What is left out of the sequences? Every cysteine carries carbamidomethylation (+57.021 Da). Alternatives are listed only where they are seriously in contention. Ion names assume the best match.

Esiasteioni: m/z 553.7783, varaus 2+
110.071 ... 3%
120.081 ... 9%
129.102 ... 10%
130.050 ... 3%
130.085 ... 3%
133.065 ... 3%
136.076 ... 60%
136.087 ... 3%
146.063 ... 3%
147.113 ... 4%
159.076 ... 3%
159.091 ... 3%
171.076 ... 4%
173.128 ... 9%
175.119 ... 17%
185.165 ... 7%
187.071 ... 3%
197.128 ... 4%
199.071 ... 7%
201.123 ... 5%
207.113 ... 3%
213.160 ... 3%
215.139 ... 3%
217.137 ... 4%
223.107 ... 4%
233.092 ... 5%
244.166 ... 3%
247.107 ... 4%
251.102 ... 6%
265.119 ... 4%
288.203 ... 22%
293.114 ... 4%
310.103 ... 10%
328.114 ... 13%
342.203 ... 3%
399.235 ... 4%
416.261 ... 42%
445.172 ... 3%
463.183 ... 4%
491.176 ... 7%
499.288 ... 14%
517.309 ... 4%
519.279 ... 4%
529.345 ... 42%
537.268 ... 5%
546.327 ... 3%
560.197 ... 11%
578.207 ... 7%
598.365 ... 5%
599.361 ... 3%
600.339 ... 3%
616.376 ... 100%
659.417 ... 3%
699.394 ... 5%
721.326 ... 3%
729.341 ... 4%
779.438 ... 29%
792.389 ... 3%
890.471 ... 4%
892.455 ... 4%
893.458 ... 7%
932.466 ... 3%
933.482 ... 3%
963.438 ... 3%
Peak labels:
m/z 136.076: imm. Y
m/z 171.076: a2
m/z 173.128: internal SL-CO
m/z 175.119: y1
m/z 199.071: b2
m/z 201.123: internal SL
m/z 223.107: internal YS-CO
m/z 233.092: internal YS-H2O
m/z 251.102: internal YS
m/z 265.119: internal EY-CO
m/z 288.203: y2
m/z 293.114: internal EY
m/z 310.103: b3-H2O
m/z 328.114: b3
m/z 399.235: y3-NH3
m/z 416.261: y3
m/z 463.183: a4
m/z 491.176: b4
m/z 529.345: y4
m/z 560.197: b5-H2O
m/z 578.207: b5
m/z 598.365: y5-H2O
m/z 616.376: y5
m/z 779.438: y6
m/z 890.471: y7-H2O
Candidates: {"(-17.03)-QSEYSLQLR": 0.99}
Modifications: cyclisation to pyroglutamate on the N-terminus | Formula: C48H75N13O17 | Monoisotopic mass: 1105.5404 Da | Mass error: +1.5 ppm | Intensity explained: 73% | Bonds covered: 7 of 8 | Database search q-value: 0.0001 | Order not fixed by the main ion series: Q1-S2

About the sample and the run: Proteins were digested with trypsin. Which instrument and fragmentation? LTQ Orbitrap and HCD.